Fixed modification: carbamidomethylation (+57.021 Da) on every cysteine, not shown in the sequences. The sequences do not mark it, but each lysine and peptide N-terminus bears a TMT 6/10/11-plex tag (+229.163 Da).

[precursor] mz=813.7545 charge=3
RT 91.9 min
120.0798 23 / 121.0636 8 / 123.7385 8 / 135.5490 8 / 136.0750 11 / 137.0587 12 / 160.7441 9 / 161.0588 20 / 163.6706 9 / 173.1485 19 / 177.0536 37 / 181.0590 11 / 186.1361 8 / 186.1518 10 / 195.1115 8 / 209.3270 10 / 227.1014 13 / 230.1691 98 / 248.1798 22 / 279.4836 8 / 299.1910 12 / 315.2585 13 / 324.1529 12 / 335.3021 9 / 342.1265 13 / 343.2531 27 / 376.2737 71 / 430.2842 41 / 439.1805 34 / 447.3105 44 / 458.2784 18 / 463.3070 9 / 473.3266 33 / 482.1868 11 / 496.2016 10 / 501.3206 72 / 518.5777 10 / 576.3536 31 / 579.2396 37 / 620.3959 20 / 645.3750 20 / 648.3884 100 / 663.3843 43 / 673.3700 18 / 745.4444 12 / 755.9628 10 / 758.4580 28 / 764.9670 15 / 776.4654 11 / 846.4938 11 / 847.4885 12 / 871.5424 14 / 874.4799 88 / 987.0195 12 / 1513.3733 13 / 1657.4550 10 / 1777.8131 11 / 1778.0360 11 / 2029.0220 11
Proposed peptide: LSAFPEPPEDGT[+79.9663]LLSEAK, likely; or LSAFPEPPEDGTLLS[+79.9663]EAK, unlikely
Too few site-determining ions to place the modification firmly.
From protein: Centrosomal protein of 131 kDa (CEP131, Q9UPN4)
Taxon: Homo sapiens
Measured neutral mass: 2438.242 Da
Peaks accounted for under the best match:
120.08,immonium F
195.11,internal PP
227.10,internal PE
230.17,intact tag
315.26,a1
324.15,internal PEP
342.13,internal PED
343.25,b1
376.27,y1
430.28,b2
439.18,internal PPED
447.31,y2
473.33,a3
496.20,internal PPEDG
501.32,b3
576.35,y3
620.40,a4
645.38,y4-H2O
648.39,b4
663.38,y4
745.44,b5
758.46,y5-H2O
776.47,y5
846.49,a6
871.54,y6-H2O
874.48,b6

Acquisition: Material from Homo sapiens was analysed. Recorded for this sample: strain: HuCCT1; material: biliary tract cancer cells; extract: IMAC phosphopeptide enrichment. Digestion of the proteins employed trypsin. Instrument of acquisition: Q Exactive.